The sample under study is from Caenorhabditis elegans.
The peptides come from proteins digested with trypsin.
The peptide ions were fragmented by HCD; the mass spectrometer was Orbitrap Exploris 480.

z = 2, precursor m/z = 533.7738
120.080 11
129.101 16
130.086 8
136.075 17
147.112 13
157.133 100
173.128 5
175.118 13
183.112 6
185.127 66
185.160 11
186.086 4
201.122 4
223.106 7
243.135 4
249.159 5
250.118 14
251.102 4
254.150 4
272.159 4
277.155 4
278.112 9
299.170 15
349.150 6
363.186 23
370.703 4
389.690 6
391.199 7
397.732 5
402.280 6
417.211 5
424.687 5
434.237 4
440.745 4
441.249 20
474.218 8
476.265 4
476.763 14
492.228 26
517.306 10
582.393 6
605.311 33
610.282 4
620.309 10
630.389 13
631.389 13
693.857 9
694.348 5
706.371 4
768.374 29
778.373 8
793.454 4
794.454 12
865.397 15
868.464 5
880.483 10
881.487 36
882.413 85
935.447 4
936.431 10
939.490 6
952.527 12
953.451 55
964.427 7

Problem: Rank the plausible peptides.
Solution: LANYLESEK (0.99)

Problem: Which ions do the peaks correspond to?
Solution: {"129.101": "y1-H2O+", "130.086": "y1-NH3+", "136.075": "Imm-Y", "147.112": "y1+", "157.133": "a2+", "185.127": "b2+", "186.086": "internal AN", "243.135": "internal LE", "249.159": "internal YL-CO", "250.118": "internal NY-CO", "277.155": "internal YL", "278.112": "internal NY", "299.170": "b3+", "349.150": "internal ANY", "363.186": "y3+", "474.218": "y4-H2O+", "492.228": "y4+", "605.311": "y5+", "768.374": "y6+", "865.397": "y7-NH3+", "882.413": "y7+", "935.447": "y8-H2O+", "936.431": "y8-NH3+", "953.451": "y8+"}

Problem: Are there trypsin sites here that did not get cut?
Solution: No missed cleavages.